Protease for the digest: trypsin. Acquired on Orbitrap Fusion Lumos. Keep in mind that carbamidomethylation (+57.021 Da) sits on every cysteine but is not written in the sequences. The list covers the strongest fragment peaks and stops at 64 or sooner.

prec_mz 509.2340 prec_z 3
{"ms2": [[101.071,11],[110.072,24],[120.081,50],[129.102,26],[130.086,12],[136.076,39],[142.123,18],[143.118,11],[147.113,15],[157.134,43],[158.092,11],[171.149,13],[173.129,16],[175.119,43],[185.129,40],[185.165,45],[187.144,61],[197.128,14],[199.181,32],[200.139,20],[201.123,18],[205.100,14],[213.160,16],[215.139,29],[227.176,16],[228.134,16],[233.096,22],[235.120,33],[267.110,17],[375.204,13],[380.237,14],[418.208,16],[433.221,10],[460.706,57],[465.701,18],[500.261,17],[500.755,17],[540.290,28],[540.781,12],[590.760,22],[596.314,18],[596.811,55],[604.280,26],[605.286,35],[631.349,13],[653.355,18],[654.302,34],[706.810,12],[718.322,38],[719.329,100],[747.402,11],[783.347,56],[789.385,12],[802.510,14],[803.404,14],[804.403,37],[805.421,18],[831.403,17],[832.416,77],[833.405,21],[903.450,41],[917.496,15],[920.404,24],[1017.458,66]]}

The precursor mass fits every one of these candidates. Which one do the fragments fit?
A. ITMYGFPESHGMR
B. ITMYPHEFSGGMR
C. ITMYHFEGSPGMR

B. For the b and y ions, the match counts are 5 for A, 9 for B and 6 for C.

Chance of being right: 0.99
Fragment ions: 110.072 -> H immonium, 120.081 -> F immonium, 136.076 -> Y immonium, 158.092 -> y1-NH3, 175.119 -> y1, 187.144 -> a2, 197.128 -> b2-H2O, 215.139 -> b2, 460.706 -> y8^2, 590.760 -> y10^2, 654.302 -> y6, 706.810 -> y12^2, 783.347 -> y7, 920.404 -> y8, 1017.458 -> y9